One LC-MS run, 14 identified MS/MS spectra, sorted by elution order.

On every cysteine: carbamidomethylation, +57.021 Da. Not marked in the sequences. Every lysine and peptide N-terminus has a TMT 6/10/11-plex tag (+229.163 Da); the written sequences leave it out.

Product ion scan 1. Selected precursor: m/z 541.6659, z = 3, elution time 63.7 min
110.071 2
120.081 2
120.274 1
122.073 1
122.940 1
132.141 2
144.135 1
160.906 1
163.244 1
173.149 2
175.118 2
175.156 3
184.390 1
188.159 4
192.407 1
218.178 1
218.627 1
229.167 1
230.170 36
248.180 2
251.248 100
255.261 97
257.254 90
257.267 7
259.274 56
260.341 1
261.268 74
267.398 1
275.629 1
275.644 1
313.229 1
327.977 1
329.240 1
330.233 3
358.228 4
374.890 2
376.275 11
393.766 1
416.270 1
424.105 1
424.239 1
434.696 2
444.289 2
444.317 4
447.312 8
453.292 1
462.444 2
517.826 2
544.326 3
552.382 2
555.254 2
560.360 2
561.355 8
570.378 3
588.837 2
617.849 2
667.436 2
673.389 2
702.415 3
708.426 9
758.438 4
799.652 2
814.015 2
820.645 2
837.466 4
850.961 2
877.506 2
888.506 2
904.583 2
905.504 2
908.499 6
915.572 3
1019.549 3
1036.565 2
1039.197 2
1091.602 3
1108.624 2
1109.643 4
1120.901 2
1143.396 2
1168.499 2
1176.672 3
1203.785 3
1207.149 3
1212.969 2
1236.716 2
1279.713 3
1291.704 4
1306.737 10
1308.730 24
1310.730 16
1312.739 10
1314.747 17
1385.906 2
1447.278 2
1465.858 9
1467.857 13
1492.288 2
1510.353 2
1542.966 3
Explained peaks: {"376.28": "y1 +K", "447.31": "y2 +A", "561.36": "y3 +N", "708.43": "y4 +F", "837.47": "y5 +E", "908.50": "y6 +A", "358.23": "b1 +Q", "393.77": "b3++ +KA", "915.57": "b4 +E", "1176.67": "b6 +FN", "588.84": "b6++", "544.33": "y3-NH3", "330.23": "a1", "120.08": "imm F", "230.17": "whole tag"}
Sequence: QKAEFNAK
Reliability: 0.90
PTMs: only the fixed ones
Neutral mass: 1621.976 Da

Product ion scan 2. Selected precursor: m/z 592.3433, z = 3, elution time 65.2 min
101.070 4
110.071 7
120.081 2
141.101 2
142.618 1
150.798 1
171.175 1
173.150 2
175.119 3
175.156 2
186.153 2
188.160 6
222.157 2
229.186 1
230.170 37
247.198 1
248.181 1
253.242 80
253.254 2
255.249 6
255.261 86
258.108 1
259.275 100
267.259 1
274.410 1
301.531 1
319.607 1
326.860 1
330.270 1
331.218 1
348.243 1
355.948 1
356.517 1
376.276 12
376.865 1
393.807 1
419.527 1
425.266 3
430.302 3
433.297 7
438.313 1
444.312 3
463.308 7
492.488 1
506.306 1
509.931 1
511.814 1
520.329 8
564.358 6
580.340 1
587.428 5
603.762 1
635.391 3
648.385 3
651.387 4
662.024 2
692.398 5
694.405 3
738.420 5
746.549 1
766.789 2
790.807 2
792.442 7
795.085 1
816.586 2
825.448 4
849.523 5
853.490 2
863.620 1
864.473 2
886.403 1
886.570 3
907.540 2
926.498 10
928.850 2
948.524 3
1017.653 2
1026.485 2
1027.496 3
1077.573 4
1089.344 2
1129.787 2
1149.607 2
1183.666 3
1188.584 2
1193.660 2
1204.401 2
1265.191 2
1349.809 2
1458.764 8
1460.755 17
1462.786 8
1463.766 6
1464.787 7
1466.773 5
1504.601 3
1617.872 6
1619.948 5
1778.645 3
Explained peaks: {"376.28": "y1 +K", "463.31": "y2 +S", "564.36": "y3 +T", "651.39": "y4 +S", "738.42": "y5 +S", "825.45": "y6 +S", "926.50": "y7 +T", "1188.58": "y9 +FD", "587.43": "b1 +K", "849.52": "b3 +FD", "425.27": "b3++", "1193.66": "b7-H2O", "120.08": "imm F", "230.17": "whole tag"}
Sequence: KFDTSSSTSK
Reliability: 0.90
PTMs: only the fixed ones
From protein: Poly [ADP-ribose] polymerase (MGAL_10B060864, A0A8B6H758)
Neutral mass: 1774.008 Da

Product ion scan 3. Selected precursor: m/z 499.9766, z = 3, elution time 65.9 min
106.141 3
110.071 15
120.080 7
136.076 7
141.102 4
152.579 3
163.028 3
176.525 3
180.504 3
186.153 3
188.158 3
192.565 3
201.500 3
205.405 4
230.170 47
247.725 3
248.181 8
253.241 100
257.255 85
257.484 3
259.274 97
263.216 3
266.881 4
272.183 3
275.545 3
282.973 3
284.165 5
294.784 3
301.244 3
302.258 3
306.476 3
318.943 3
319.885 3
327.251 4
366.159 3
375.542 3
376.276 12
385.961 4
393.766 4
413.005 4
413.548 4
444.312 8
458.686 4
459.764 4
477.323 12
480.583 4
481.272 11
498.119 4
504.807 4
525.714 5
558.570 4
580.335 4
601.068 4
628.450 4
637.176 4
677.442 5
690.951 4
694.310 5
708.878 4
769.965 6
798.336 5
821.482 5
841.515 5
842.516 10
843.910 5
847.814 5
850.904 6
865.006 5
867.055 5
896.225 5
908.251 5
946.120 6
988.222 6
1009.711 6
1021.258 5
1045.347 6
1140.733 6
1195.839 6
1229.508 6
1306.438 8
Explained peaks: {"376.28": "y1 +K", "477.32": "y2 +T", "677.44": "y4 +TV", "481.27": "b2 +HN", "580.34": "b3 +V", "821.48": "b5 +IQ", "110.07": "imm H", "230.17": "whole tag"}
Sequence: HNVIQTVTK
Reliability: 0.90
PTMs: only the fixed ones
From protein: Uncharacterized protein (MGAL_10B021404, A0A8B6H4Z9)
Neutral mass: 1496.908 Da

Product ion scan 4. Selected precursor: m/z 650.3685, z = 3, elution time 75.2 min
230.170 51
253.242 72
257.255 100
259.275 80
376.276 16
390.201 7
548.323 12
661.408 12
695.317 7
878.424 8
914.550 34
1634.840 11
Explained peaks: {"376.28": "y1 +K", "548.32": "y3 +GD", "661.41": "y4 +I", "914.55": "y7 +PGV", "390.20": "b1 +C", "230.17": "whole tag"}
Sequence: CQCKPGVIGDK
Reliability: 0.99
PTMs: only the fixed ones
From protein: Laminin, gamma 1 (MGAL_10B079776, A0A8B6GPC6)
Neutral mass: 1948.084 Da

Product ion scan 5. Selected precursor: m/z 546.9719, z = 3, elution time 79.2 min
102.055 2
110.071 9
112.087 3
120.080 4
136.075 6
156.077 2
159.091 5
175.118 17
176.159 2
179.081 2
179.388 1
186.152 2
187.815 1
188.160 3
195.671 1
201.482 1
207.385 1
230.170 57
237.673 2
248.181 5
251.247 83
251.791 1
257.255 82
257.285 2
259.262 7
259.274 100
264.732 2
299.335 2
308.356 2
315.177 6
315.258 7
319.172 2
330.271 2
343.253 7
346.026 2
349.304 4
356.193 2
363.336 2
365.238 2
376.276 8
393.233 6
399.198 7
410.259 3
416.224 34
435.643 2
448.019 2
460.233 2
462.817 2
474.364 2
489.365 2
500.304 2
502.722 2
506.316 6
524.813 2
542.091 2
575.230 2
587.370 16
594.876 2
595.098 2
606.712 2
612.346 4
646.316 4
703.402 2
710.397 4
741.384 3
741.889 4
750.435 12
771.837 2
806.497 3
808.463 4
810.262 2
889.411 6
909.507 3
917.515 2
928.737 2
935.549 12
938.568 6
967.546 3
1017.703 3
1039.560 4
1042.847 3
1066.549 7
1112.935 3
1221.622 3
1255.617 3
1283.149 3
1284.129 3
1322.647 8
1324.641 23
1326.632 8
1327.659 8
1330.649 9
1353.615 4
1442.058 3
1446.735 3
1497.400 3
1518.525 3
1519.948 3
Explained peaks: {"175.12": "y1 +R", "319.17": "y3 +GS", "416.22": "y4 +P", "646.32": "y6 +TE", "889.41": "y8 +GW", "393.23": "b1 +Y", "612.35": "b6++", "399.20": "y4-NH3", "365.24": "a1", "102.06": "imm E", "112.09": "imm R-NH3", "136.08": "imm Y", "159.09": "imm W", "230.17": "whole tag"}
Sequence: YKGWTEPGSR
Reliability: 0.90
PTMs: only the fixed ones
From protein: Fatty acid amide hydrolase 2 (MGAL_10B065968, A0A8B6C851)
Neutral mass: 1637.894 Da

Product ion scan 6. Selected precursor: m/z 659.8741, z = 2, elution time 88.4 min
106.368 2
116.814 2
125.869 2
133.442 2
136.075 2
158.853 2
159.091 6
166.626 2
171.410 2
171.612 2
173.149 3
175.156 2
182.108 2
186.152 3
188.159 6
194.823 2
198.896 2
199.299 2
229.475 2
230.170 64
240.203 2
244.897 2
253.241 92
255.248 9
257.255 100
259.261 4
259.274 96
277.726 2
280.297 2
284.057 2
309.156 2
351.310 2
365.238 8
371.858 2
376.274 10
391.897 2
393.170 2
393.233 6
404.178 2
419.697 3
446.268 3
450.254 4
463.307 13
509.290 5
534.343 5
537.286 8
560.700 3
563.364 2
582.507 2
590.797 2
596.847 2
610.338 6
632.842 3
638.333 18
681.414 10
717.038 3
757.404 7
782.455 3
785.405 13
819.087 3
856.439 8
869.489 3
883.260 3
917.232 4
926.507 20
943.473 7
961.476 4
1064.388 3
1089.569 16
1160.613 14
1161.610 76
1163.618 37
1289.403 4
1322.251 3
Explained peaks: {"376.27": "y1 +K", "463.31": "y2 +S", "534.34": "y3 +A", "681.41": "y4 +F", "782.46": "y5 +T", "869.49": "y6 +S", "926.51": "y7 +G", "393.23": "b1 +Y", "450.25": "b2 +G", "537.29": "b3 +S", "638.33": "b4 +T", "785.41": "b5 +F", "856.44": "b6 +A", "943.47": "b7 +S", "365.24": "a1", "509.29": "a3", "610.34": "a4", "757.40": "a5", "136.08": "imm Y", "230.17": "whole tag"}
Sequence: YGSTFASK
Reliability: 0.99
PTMs: only the fixed ones
From protein: Alpha-aminoadipic semialdehyde synthase (MGAL_10B066586, A0A8B6BGG4)
Neutral mass: 1317.734 Da

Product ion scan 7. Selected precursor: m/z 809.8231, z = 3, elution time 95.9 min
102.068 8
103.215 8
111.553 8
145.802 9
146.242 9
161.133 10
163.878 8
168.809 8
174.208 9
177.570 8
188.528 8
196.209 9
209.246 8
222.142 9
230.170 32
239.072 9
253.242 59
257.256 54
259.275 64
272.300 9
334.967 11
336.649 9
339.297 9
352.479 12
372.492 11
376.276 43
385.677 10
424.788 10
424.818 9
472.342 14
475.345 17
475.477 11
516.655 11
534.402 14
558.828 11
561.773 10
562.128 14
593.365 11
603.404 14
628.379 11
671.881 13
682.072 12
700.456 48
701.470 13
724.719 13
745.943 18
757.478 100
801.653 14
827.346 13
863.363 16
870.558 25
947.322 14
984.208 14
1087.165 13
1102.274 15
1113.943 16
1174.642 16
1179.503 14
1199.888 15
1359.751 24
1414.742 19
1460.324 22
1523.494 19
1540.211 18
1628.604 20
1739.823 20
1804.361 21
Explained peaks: {"376.28": "y1 +K", "475.35": "y2 +V", "603.40": "y3 +Q", "700.46": "y4 +P", "757.48": "y5 +G", "870.56": "y6 +L", "230.17": "whole tag"}
Sequence: GKTQQTEQVVLGPQVK
Reliability: 0.90
PTMs: only the fixed ones
From protein: Small subunit ribosomal protein S14e (MGAL_10B035440, A0A8B6EGQ2)
Neutral mass: 2426.447 Da

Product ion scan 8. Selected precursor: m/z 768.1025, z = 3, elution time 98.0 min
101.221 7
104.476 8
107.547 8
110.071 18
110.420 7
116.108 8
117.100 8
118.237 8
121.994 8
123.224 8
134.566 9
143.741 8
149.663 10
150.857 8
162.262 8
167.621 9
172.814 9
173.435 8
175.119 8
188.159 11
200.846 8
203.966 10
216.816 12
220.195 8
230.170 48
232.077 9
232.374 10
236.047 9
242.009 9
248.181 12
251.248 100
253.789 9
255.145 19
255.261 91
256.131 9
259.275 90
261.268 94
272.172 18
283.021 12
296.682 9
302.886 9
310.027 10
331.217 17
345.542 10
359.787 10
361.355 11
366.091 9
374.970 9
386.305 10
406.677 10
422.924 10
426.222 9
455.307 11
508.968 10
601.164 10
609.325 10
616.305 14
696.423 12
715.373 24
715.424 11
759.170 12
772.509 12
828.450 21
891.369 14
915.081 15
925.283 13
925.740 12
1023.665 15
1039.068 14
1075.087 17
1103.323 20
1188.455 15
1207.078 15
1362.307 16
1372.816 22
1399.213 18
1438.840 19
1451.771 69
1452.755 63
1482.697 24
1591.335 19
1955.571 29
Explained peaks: {"175.12": "y1 +R", "272.17": "y2 +P", "616.31": "y5 +NET", "715.37": "y6 +V", "828.45": "y7 +I", "1451.77": "y14", "331.22": "b1 +T", "255.15": "y2-NH3", "230.17": "whole tag"}
Sequence: TYKPGGGNIQIVNETPR
Reliability: 0.90
PTMs: only the fixed ones
From protein: Microtubule-associated protein (MGAL_10B011296, A0A8B6CJI3)
Neutral mass: 2301.286 Da

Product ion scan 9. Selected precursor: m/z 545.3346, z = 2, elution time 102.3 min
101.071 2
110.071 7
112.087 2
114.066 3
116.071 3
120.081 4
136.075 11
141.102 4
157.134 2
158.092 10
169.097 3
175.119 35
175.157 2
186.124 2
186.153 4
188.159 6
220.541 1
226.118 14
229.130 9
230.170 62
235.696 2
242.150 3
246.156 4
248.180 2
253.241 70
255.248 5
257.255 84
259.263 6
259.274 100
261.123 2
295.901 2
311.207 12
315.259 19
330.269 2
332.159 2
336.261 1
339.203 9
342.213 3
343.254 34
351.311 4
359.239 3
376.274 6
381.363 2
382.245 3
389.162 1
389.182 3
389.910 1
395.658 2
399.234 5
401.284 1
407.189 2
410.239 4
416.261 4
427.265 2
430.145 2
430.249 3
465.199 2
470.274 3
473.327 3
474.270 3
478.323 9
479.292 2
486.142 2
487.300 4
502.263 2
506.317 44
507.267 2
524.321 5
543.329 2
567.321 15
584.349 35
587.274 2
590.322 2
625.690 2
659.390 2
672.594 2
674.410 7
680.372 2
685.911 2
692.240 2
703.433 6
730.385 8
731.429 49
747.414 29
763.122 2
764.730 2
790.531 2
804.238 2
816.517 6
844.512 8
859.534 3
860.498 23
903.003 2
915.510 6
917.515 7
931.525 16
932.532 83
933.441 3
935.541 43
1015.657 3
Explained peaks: {"175.12": "y1 +R", "246.16": "y2 +A", "359.24": "y3 +L", "416.26": "y4 +G", "487.30": "y5 +A", "584.35": "y6 +P", "747.41": "y7 +Y", "343.25": "b1 +L", "506.32": "b2 +Y", "674.41": "b4 +PA", "731.43": "b5 +G", "844.51": "b6 +L", "158.09": "y1-NH3", "229.13": "y2-NH3", "342.21": "y3-NH3", "399.23": "y4-NH3", "470.27": "y5-NH3", "567.32": "y6-NH3", "730.39": "y7-NH3", "315.26": "a1", "478.32": "a2", "703.43": "a5", "816.52": "a6", "226.12": "PAG internal", "242.15": "AGL internal", "332.16": "YPA internal", "339.20": "PAGL internal", "389.18": "YPAG internal", "410.24": "PAGLA internal", "112.09": "imm R-NH3", "136.08": "imm Y", "230.17": "whole tag"}
Sequence: LYPAGLAR
Reliability: 0.99
PTMs: only the fixed ones
From protein: V-type proton ATPase subunit (MGAL_10B042945, A0A8B6G7D2)
Neutral mass: 1088.655 Da

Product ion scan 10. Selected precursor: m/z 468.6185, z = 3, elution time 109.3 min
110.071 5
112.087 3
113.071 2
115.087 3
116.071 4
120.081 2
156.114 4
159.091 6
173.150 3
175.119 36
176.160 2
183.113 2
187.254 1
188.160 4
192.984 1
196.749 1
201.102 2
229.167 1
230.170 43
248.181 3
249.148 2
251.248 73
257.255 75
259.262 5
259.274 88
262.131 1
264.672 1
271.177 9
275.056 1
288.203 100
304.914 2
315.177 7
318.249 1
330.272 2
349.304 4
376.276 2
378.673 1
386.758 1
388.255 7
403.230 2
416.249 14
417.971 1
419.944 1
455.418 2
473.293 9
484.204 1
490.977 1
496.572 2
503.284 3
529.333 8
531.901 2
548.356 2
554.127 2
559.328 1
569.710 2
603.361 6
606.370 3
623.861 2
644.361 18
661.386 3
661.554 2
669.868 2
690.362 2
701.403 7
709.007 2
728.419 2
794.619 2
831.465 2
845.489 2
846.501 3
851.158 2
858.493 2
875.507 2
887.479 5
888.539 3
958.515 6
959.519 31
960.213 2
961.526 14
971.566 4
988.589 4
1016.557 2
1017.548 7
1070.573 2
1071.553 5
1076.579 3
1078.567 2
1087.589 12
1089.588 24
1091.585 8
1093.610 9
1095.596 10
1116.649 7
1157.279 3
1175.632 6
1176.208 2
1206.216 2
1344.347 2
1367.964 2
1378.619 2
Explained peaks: {"175.12": "y1 +R", "288.20": "y2 +L", "403.23": "y3 +D", "875.51": "y5 +DK", "416.25": "b1 +W", "529.33": "b2 +L", "644.36": "b3 +D", "1116.65": "b5 +KD", "271.18": "y2-NH3", "858.49": "y5-NH3", "971.57": "y6-NH3", "388.26": "a1", "701.40": "LDKD internal", "112.09": "imm R-NH3", "159.09": "imm W", "230.17": "whole tag"}
Sequence: WLDKDLR
Reliability: 0.99
PTMs: only the fixed ones
From protein: START domain-containing protein (MGAL_10B061317, A0A8B6H477)
Neutral mass: 1402.834 Da

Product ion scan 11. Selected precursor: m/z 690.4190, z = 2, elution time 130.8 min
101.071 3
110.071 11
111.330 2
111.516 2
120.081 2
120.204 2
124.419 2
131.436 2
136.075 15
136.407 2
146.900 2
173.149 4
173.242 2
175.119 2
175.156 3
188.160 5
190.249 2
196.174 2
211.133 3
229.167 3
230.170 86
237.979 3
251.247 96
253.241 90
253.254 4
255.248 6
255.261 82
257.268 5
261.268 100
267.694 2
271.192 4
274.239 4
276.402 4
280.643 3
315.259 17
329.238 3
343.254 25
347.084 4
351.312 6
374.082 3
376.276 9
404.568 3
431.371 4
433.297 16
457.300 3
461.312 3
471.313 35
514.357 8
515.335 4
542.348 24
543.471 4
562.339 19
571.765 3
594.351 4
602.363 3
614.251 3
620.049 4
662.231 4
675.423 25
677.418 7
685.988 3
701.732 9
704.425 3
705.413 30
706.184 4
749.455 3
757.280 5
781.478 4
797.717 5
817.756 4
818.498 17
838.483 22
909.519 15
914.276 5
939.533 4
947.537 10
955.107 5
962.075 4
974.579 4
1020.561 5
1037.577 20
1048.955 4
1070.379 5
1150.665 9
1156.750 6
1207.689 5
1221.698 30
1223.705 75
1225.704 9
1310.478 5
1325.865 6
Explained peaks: {"376.28": "y1 +K", "433.30": "y2 +G", "562.34": "y3 +E", "675.42": "y4 +L", "838.48": "y5 +Y", "909.52": "y6 +A", "1037.58": "y7 +Q", "343.25": "b1 +L", "471.31": "b2 +Q", "542.35": "b3 +A", "705.41": "b4 +Y", "818.50": "b5 +L", "947.54": "b6 +E", "1020.56": "y7-NH3", "315.26": "a1", "514.36": "a3", "677.42": "a4", "101.07": "imm Q", "136.08": "imm Y", "230.17": "whole tag"}
Sequence: LQAYLEGK
Reliability: 0.99
PTMs: only the fixed ones
From protein: Eukaryotic translation initiation factor 3 subunit C (MGAL_10B020145, A0A8B6D4L3)
Neutral mass: 1378.823 Da

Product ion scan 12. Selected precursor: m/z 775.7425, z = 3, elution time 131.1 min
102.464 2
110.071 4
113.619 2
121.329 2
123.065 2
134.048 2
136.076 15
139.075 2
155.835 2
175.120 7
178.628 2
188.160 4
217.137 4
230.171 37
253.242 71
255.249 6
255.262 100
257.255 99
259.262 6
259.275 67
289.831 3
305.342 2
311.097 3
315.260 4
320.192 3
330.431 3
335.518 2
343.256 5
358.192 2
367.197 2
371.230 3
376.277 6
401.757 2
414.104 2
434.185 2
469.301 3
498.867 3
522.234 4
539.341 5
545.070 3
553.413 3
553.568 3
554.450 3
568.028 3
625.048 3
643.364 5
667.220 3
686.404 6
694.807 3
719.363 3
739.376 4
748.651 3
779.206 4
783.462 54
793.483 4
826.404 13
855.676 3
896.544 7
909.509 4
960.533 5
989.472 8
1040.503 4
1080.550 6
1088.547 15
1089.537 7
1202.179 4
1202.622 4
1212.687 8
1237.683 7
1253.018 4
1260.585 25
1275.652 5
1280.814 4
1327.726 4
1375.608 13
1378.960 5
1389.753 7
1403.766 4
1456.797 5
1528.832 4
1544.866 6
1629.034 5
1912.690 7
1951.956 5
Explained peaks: {"175.12": "y1 +R", "739.38": "y6", "826.40": "y7 +S", "989.47": "y8 +Y", "1088.55": "y9 +V", "1260.59": "y11 +GD", "1375.61": "y12 +D", "1237.68": "b7", "522.23": "y4-NH3", "136.08": "imm Y", "230.17": "whole tag"}
Sequence: KSYLDGDVYSSLNSYR
Reliability: 0.90
PTMs: only the fixed ones
From protein: Mitochondria-eating protein (MGAL_10B062351, A0A8B6E8G2)
Neutral mass: 2324.206 Da

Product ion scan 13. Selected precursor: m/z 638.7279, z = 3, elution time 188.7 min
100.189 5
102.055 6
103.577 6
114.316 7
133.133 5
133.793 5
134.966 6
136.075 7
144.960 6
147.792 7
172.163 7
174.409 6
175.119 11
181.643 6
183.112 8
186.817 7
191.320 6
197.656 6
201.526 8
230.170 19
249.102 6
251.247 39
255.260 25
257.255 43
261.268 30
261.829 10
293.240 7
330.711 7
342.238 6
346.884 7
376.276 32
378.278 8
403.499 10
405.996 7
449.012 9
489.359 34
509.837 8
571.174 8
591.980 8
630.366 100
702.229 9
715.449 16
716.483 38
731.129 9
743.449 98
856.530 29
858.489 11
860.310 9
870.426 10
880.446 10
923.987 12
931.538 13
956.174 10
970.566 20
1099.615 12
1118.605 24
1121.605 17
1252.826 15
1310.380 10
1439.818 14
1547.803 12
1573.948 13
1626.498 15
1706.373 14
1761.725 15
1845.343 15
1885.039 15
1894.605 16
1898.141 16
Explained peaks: {"376.28": "y1 +K", "489.36": "y2 +I", "716.48": "y4 +NL", "630.37": "b4", "743.45": "b5 +I", "856.53": "b6 +L", "970.57": "b7 +N", "1099.62": "b8 +E", "715.45": "a5", "102.06": "imm E", "230.17": "whole tag"}
Sequence: GTIEILNEVNLIK
Reliability: 0.99
PTMs: only the fixed ones
Neutral mass: 1913.162 Da

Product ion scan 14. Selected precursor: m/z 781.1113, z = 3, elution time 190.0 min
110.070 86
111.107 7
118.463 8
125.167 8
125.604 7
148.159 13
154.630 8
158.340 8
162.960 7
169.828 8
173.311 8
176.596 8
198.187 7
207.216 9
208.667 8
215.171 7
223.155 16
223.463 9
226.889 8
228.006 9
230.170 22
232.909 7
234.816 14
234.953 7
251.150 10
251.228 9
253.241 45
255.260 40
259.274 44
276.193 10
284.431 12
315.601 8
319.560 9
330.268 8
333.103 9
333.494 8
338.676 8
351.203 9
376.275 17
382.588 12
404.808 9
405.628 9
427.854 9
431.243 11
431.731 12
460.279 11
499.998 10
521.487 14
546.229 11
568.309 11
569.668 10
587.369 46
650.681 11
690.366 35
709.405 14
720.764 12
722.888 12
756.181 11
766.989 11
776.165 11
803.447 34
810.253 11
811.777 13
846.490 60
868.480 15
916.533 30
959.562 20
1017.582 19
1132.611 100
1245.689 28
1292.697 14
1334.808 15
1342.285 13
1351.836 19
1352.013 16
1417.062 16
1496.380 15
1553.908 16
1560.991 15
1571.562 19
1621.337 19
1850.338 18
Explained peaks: {"376.28": "y1 +K", "587.37": "y3 +PN", "846.49": "y6 +GTT", "959.56": "y7 +L", "460.28": "b2 +VM", "690.37": "b4 +TE", "803.45": "b5 +L", "916.53": "b6 +L", "1017.58": "b7 +T", "1132.61": "b8 +D", "1245.69": "b9 +L", "110.07": "imm H", "230.17": "whole tag"}
Sequence: VMTELLTDLHLGTTPNK
Reliability: 0.99
PTMs: only the fixed ones
Neutral mass: 2340.312 Da

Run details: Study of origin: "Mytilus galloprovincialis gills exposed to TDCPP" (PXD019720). Source species: Mytilus galloprovincialis. Sample details: run type: fraction series; material: gills; mixed conditions: control, solvent control (acetone) and TDCPP 10 µg/L at 7 and 28 days; extract: high pH reversed-phase peptide fraction; fraction: fraction 6. The protein sample was treated with trypsin for digestion. Data were collected on LTQ Orbitrap Elite.